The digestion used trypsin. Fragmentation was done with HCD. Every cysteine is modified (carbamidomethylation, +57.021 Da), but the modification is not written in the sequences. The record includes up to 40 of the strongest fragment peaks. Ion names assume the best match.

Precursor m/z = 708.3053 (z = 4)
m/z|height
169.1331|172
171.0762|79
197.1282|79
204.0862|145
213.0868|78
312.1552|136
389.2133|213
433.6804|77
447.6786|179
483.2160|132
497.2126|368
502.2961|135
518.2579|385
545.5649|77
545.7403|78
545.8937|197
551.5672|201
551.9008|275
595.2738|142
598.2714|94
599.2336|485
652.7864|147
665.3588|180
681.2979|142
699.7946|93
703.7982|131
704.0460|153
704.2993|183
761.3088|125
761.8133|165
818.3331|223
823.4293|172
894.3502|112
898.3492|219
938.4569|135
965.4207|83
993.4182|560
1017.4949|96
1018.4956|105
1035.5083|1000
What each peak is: 389.2133 y(3), 502.2961 y(4), 665.3588 y(5), 823.4293 y(7), 938.4569 y(8), 1035.5083 y(9), 518.2579 y(9)++, 598.2714 y(10)++, 894.3502 b(8), 447.6786 b(8)++, 993.4182 b(9), 497.2126 b(9)++, 545.7403 b(10)++, 595.2738 b(11)++, 652.7864 b(12)++, 681.2979 b(13)++, 761.3088 b(14)++, 818.3331 b(15)++, 545.8937 b(15)+++, 898.3492 b(16)++, 1017.4949 y(9)-H2O, 965.4207 a(9), 703.7982 p-H2O++++, 704.0460 p-NH3++++, 169.1331 int. VP-CO, 197.1282 int. VP, 213.0868 int. PD, 312.1552 int. PVD, 704.2993 p-NH3++++ isotope, 761.8133 b(14)++ isotope, 1018.4956 y(9)-H2O isotope
Assignment: ATECHHSAVPVDGCNCPDGTYLNQK
Probability: 0.99
Competing matches: none in contention
PTMs: only the fixed ones
Elemental formula: C115H176N36O42S3
Monoisotopic mass: 2829.1905 Da
Observed mass: 2829.192 Da